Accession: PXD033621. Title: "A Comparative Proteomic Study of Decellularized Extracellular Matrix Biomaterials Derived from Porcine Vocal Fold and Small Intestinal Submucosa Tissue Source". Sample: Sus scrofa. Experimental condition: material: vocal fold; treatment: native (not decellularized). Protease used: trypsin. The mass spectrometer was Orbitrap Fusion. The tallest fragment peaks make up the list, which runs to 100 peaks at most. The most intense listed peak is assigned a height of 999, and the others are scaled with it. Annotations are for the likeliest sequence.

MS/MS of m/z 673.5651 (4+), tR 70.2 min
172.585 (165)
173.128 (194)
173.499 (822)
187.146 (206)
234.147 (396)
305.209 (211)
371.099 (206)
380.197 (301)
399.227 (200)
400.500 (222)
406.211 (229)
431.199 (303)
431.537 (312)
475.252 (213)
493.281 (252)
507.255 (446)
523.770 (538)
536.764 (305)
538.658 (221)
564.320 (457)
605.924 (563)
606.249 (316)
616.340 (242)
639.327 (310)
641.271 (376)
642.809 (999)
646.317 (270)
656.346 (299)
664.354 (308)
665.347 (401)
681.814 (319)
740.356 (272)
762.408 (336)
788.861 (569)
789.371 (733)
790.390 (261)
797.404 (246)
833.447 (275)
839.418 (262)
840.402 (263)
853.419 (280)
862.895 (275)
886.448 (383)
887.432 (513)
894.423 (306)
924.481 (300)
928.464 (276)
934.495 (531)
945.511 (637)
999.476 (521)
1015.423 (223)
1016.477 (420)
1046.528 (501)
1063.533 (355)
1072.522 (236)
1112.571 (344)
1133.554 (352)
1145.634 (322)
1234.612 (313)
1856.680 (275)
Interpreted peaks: 536.764 [y9++] | 642.809 [y11++] | 788.861 [y13++] | 886.448 [y8] | 887.432 [b7] | 1016.477 [b8] | 1072.522 [y9]
Top candidate: KLNEC[Carboxymethyl]LQEVYEPDWPGRDEANK - very likely, 90%
Modified residues: carboxymethylation on C5 | Chemical formula: C116H175N31O41S | Monoisotopic mass: 2690.2282 Da | Backbone bonds with an ion: 6 of 21 | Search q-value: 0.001 | Precursor neutral mass: 2690.231 Da